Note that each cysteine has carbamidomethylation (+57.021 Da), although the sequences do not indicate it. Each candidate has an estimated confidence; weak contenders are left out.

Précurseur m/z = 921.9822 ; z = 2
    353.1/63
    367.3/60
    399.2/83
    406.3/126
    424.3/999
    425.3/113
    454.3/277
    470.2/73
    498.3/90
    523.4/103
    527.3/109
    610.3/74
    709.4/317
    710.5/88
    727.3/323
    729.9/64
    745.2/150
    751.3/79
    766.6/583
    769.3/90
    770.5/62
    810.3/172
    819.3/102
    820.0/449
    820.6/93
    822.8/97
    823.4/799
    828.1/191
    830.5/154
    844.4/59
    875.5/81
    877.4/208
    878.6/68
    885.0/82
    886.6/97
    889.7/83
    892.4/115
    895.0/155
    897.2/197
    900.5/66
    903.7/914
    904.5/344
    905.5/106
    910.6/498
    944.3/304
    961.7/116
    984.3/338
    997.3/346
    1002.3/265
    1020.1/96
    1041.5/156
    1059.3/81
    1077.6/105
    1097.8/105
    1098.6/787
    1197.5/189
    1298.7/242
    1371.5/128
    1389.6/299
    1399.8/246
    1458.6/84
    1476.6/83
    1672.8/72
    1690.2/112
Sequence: ACLVTTVTSSGPSQSTIK(+6.02)
Match confidence: very high
Formula: C70[13C]6H133N21O29S; Calculated monoisotopic mass: 1841.9500 Da; Mass error: -0.1 ppm; Share of listed intensity explained: 42%; Protein's organism: Mus musculus; Precursor neutral mass: 1841.950 Da
Marked peaks: 823.4 is y8; 1098.6 is y11; 766.6 is y7; 910.6 is y9; 997.3 is y10; 727.3 is b7-H2O; 1389.6 is b14; 454.3 is y4; 1399.8 is y14; 1298.7 is y13; 1197.5 is y12; 745.2 is b7; 1371.5 is b14-H2O; 892.4 is y9-H2O; 527.3 is b5-H2O; 1077.6 is b11; 886.6 is y17(2+); 1458.6 is b15-H2O; 1476.6 is b15; 1672.8 is b17-H2O; 367.3 is y3

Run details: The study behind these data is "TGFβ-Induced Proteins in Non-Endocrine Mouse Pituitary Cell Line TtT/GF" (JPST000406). The sample derives from Mus musculus. Experimental condition: strain: TtT/GF; material: cultured cells; silac mix: vehicle (light) and TGFβ (heavy); fraction: fraction 24. Protein digestion was performed with trypsin. Acquisition instrument: LTQ Orbitrap. The fragment scans are low resolution (about ±0.5 m/z).